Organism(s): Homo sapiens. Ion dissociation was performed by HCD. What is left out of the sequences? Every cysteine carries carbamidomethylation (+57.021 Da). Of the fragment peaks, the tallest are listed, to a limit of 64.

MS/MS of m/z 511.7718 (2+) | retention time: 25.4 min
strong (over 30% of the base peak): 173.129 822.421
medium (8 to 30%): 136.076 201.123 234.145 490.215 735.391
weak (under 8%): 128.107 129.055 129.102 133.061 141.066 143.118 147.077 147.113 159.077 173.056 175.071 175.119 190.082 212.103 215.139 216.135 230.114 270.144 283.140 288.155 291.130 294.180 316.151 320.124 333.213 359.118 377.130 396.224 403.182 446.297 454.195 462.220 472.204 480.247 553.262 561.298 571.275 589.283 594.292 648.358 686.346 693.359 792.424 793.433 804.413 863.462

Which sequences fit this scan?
{"SISSSDLVSK": "99%"}

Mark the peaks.
a2 173.129
y8 822.421
b2 201.123
y7 735.391
y2 234.145
y3 333.213
y6 648.358
int(SSSD) 377.130
y4 446.297
b5 462.220
y1-H2O 129.102
y8-H2O 804.413
y1 147.113
int(SS) 175.071
int(SDL) 316.151
int(SSDL) 403.182
int(SS-CO) 147.077
b3-H2O 270.144
b3 288.155
y2-H2O 216.135

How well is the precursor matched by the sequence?
Theoretical m/z 511.7719; mass error -0.1 ppm.